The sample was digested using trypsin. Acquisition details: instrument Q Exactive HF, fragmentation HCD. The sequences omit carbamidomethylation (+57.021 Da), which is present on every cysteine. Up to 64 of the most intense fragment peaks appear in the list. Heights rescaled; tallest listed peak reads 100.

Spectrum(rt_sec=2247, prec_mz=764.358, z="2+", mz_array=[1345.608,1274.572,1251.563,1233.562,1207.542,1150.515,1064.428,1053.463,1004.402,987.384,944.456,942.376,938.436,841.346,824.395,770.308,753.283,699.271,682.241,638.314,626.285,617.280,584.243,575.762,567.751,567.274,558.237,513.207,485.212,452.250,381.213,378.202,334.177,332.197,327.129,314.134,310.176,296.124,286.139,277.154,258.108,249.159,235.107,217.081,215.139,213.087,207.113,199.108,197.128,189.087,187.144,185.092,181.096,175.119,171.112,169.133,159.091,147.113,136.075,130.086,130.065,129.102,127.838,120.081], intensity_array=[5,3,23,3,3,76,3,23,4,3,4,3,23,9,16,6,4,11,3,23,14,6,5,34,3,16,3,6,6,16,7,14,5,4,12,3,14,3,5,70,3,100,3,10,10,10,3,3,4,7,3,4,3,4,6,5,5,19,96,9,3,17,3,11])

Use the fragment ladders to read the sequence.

The 2+ precursor ion, m/z 764.358, has neutral mass 1526.701 Da.

y-ion series, C-terminus onward, starting at 19.018 (water plus a proton):
y1 147.113: +128.095 = K
y2 310.176: +163.063 = Y
y3 381.213: +71.037 = A
y4 452.250: +71.037 = A
y5 567.274: +115.024 = D
y6 638.314: +71.040 = A
y7 824.395: +186.081 = W
y8 938.436: +114.041 = N
y9 1053.463: +115.027 = D
y10 1150.515: +97.052 = P
y11 1251.563: +101.048 = T
What remains between the final y ion and the whole peptide (MH+)? 276.15 = a gap that fits L/I + Y (order open)

b ions read from the N-terminal end; the starting point is a proton (1.007):
b2 277.154: +276.147 = a gap that fits L/I + Y (order open)
b3 378.202: +101.048 = T

Combined: <276.147>TPDNWADAAYK. These steps give only the mass of each gap.

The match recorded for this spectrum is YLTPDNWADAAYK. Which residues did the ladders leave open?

276.147 = YL (calculated 276.147)
Its calculated mass is 1526.704 Da, and the precursor gives 1526.701.

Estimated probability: 0.99
Matched peaks: [(249.159, "a2+"), (136.075, "Y immonium"), (1150.515, "y10+"), (277.154, "b2+"), (575.762, "y10++"), (638.314, "y6+"), (1053.463, "y9+"), (1251.563, "y11+"), (938.436, "y8+"), (147.113, "y1+"), (129.102, "y1-H2O+"), (452.250, "y4+"), (567.274, "y5+"), (824.395, "y7+"), (378.202, "b3+"), (310.176, "y2+"), (626.285, "y11++"), (327.129, "int PDN"), (699.271, "int PDNWAD"), (215.139, "int LT"), (213.087, "int PD"), (130.086, "y1-NH3+"), (381.213, "y3+"), (513.207, "int PDNW"), (171.112, "int TP-CO"), (617.280, "y11-H2O++"), (159.091, "W immonium"), (584.243, "int PDNWA"), (185.092, "int PD-CO"), (197.128, "int LT-H2O"), (181.096, "int TP-H2O"), (199.108, "int TP"), (235.107, "int AY"), (187.144, "int LT-CO"), (258.108, "int ADA"), (296.124, "int TPD-H2O"), (314.134, "int TPD"), (207.113, "int AY-CO"), (1233.562, "y11-H2O+")]